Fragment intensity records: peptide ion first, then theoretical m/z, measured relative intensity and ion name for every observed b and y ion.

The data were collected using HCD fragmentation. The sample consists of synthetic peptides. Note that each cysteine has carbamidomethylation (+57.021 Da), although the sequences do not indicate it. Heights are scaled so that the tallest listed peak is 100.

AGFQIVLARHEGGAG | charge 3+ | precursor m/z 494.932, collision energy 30
129.066	32	b2
147.076	12	y2
204.098	3	y3
261.119	4	y4
276.134	63	b3
377.683	3	y8(2+)
390.162	8	y5
404.193	10	b4
434.225	27	y9(2+)
483.759	47	y10(2+)
527.221	10	y6
540.301	100	y11(2+)
547.317	2	b10(2+)
604.331	71	y12(2+)
616.345	2	b6
640.349	5	b12(2+)
668.860	14	b13(2+)
677.865	36	y13(2+)
683.322	14	y7
706.376	74	y14(2+)
754.359	38	y8
867.443	59	y9
966.512	53	y10
1079.596	16	y11
1207.654	2	y12

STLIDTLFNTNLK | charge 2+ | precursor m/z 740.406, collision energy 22
147.113	7	y1
189.087	8	b2
260.197	4	y2
302.171	43	b3
374.240	5	y3
415.255	28	b4
475.287	9	y4
530.282	12	b5
589.330	19	y5
589.824	6	y10(2+)
631.330	12	b6
646.366	15	y11(2+)
736.399	56	y6
744.414	16	b7
849.483	23	y7
891.482	6	b8
950.531	29	y8
1005.525	3	b9
1065.557	100	y9
1106.573	3	b10
1178.642	41	y10
1291.726	6	y11
1333.700	4	b12

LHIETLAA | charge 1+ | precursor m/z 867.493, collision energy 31
251.150	100	b2
364.234	55	b3
493.277	23	b4
594.325	29	b5
707.409	21	b6
778.446	15	b7